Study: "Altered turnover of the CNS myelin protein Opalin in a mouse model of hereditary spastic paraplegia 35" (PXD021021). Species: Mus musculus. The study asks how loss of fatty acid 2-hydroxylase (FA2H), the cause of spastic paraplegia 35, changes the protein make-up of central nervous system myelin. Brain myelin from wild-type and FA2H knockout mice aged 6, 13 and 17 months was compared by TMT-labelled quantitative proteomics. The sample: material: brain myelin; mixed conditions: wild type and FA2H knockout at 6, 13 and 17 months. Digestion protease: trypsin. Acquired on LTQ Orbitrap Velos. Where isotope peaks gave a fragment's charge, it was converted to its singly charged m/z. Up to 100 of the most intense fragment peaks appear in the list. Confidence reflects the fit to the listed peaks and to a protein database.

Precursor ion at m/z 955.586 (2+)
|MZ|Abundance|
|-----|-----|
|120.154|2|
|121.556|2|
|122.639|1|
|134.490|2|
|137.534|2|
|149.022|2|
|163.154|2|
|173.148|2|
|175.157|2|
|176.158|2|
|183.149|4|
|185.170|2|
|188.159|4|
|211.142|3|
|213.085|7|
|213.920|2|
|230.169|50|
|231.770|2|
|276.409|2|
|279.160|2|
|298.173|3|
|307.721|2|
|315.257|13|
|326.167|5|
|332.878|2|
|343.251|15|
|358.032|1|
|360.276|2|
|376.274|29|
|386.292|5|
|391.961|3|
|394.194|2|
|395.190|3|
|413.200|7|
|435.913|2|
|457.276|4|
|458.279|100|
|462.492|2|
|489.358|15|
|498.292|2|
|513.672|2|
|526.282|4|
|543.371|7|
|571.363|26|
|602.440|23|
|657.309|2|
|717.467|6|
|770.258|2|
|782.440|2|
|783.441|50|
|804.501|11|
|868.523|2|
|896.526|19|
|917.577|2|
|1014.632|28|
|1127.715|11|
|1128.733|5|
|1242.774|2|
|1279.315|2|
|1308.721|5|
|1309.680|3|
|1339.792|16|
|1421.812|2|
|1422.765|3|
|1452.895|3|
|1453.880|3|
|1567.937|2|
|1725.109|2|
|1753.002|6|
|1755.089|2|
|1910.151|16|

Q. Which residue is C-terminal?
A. K (lysine).

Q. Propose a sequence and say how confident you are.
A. (tmt)-LDLPDLPLSDLLK(tmt)
Est. probability: 99%
Close rivals: -

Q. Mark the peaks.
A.
458.279 b2
783.441 b5
230.169 cleaved tag
376.274 y1
1014.632 y7
571.363 b3
602.440 y3
896.526 b6
1910.151 prec
1339.792 y10
343.251 b1
489.358 y2
315.257 a1
804.501 y5
1127.715 y8
543.371 a3
213.085 internal PD
413.200 internal PLSD
717.467 y4
1308.721 b10
326.167 internal DLP
526.282 internal PLSDL
183.149 internal LP-28
298.173 internal PLS
211.142 internal LP
1452.895 y11
917.577 y6
1421.812 b11

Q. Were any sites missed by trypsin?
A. No missed sites.

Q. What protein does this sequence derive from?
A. Cytospin-B (Specc1, Q5SXY1), residues 885 to 897.